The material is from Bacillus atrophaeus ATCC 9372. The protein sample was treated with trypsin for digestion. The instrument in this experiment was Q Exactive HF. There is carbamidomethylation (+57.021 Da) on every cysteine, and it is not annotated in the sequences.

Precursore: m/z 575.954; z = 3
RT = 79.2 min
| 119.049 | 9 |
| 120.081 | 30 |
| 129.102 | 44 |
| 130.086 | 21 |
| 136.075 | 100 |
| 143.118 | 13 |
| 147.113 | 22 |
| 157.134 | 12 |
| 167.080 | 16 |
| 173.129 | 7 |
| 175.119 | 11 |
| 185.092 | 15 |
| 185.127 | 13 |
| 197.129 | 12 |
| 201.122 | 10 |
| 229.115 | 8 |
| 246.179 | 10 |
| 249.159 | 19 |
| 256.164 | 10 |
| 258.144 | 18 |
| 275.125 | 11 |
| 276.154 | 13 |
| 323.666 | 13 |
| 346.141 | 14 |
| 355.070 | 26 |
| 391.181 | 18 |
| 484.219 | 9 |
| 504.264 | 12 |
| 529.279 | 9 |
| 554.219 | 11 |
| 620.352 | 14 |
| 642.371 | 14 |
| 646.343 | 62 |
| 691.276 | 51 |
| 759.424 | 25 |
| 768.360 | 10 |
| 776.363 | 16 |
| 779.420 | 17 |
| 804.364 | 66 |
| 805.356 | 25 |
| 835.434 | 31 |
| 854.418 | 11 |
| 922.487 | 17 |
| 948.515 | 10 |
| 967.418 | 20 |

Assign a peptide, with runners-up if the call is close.
  HHSDVDIYIAALDEK [99%]

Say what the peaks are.
y1-H2O+ (129.102) | y1-NH3+ (130.086) | imm. Y (136.075) | y1+ (147.113) | int IA-CO (157.134) | int IA (185.127) | int IAA (256.164) | y2-H2O+ (258.144) | b2+ (275.125) | y2+ (276.154) | b6++ (346.141) | y3+ (391.181) | b8++ (484.219) | y4+ (504.264) | y6+ (646.343) | b6+ (691.276) | y7+ (759.424) | a7+ (776.363) | b7+ (804.364) | y8+ (922.487) | b8+ (967.418)

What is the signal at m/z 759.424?
mz=759.424; ion=y7+; description=the last 7 residues (IAALDEK), charge 1+